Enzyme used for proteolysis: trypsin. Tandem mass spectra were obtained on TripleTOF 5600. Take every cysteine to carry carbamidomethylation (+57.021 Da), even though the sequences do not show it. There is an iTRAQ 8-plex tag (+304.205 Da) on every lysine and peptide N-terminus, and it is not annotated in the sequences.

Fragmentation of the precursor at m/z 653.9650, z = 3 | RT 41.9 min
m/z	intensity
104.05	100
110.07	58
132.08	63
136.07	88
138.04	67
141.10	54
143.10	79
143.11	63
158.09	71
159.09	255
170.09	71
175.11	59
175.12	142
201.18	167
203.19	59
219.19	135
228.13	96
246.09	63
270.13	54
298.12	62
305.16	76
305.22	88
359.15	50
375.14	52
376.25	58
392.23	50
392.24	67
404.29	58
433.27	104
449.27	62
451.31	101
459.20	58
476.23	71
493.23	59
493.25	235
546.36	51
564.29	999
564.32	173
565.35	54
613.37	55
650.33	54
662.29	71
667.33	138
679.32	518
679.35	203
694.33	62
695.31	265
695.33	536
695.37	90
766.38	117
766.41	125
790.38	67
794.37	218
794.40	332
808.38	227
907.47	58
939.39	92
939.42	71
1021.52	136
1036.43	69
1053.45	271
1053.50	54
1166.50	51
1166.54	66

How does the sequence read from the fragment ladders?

The precursor's neutral mass is 1958.873 Da, given m/z 653.9650 and charge 3+.

y series read C-terminus first; origin at water plus a proton (19.018):
y1 175.12: +156.10 = R
y 493.25: +318.13 = an unassigned stretch
y 679.32: +186.07 = W
y 808.38: +129.06 = E
y 939.42: +131.04 = M
y 1053.45: +114.03 = N
y 1166.54: +113.09 = L/I
From the last y ion to the intact peptide (MH+): 793.34 = an unassigned stretch

The b series goes from the N-terminus, and its starting value is a proton (1.007):
b1 392.24: +391.23 = S with the terminal +304.21
b2 449.27: +57.03 = G
b3 564.29: +115.02 = D
b4 695.33: +131.04 = M
b5 794.40: +99.07 = V
b6 907.47: +113.07 = L/I
b7 1021.52: +114.05 = N

These singly charged ions give only part of the sequence: SGDMVLNMEW[318.13]R. Mass does not tell L from I, so L stands for either.

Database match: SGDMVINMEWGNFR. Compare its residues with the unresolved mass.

GNF weighs 318.133, for the gap of 318.13.
Calculated mass 1958.929 Da; observed 1958.873 Da.

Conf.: almost certain
What each peak is: Imm-M (104.05); y1-NH3+ (158.09); Imm-W (159.09); y1+ (175.12); int(IN) (228.13); y2-NH3+ (305.16); b1+ (392.24); b2+ (449.27); y4-NH3+ (476.23); y4+ (493.25); b3+ (564.29); y5+ (679.32); b4+ (695.33); a5+ (766.41); y6-H2O+ (790.38); b5+ (794.40); y6+ (808.38); b6+ (907.47); y7+ (939.42); b7+ (1021.52); y8-NH3+ (1036.43); y8+ (1053.45); y9+ (1166.54)